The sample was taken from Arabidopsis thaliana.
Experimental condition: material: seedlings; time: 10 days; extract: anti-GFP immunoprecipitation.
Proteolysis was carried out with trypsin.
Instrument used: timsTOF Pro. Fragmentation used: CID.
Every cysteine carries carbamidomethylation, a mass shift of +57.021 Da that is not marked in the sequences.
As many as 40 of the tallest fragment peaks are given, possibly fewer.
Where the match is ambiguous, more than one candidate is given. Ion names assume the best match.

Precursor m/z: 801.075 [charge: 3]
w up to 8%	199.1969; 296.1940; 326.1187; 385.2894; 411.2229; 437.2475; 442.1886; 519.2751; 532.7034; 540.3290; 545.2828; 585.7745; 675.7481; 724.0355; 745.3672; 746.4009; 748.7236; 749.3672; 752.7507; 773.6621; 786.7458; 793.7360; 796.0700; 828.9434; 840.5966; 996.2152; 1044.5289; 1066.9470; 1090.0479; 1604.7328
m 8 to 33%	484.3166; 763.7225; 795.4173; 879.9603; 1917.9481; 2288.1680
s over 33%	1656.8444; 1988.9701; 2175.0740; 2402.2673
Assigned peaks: 296.1940 = b3-H2O | 411.2229 = y7^2 | 484.3166 = b5 | 795.4173 = p-NH3^3 | 828.9434 = y15^2 | 1044.5289 = y19^2 | 1656.8444 = y15 | 1917.9481 = y17 | 1988.9701 = y18 | 2175.0740 = y20 | 2288.1680 = y21
What it could be: {"IISVACTPPKPDTAEKEQTMGK": "fairly confident"}
Chemical formula: C102H173N27O35S2
Theoretical neutral mass: 2400.2029 Da
Explained intensity: 51%
Bonds covered: 7 of 21
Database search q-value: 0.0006
Neutral mass: 2400.203 Da
Stretches of unproven order: C6-T7, P8-E15, K16-K22